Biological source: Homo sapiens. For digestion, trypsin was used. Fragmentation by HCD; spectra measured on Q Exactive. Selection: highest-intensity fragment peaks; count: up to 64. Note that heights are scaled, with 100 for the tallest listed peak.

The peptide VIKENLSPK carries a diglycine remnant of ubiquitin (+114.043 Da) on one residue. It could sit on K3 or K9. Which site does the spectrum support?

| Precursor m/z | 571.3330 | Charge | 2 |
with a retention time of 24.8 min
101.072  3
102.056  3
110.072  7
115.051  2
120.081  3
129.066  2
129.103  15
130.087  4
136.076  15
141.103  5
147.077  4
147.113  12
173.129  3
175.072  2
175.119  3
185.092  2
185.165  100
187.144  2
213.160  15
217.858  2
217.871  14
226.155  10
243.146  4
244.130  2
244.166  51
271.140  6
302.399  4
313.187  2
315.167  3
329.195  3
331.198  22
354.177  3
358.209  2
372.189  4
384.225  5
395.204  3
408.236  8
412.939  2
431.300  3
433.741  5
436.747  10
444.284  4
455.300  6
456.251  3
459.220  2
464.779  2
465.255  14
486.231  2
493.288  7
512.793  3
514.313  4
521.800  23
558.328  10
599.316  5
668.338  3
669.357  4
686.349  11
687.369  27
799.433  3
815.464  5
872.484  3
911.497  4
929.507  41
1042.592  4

The site turns out to be K3: VIK[GG]ENLSPK. Placement on K3 fits y2 at 244.166, y3 at 331.198 and y6 at 687.369; placement on K9 does not.

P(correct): 99%
What each peak is:
- 147.113: y1
- 244.166: y2
- 331.198: y3
- 444.284: y4
- 558.328: y5
- 687.369: y6
- 929.507: y7
- 465.255: y7 2+
- 1042.592: y8
- 521.800: y8 2+
- 213.160: b2
- 455.300: b3
- 129.103: y1-H2O
- 130.087: y1-NH3
- 226.155: y2-H2O
- 313.187: y3-H2O
- 669.357: y6-H2O
- 911.497: y7-H2O
- 456.251: y7-H2O 2+
- 512.793: y8-H2O 2+
- 185.165: a2
- 185.092: internal SP
- 315.167: internal NLS
- 354.177: internal K[GG]E-H2O
- 372.189: internal K[GG]E
- 486.231: internal K[GG]EN
- 599.316: internal IK[GG]EN
- 102.056: E immonium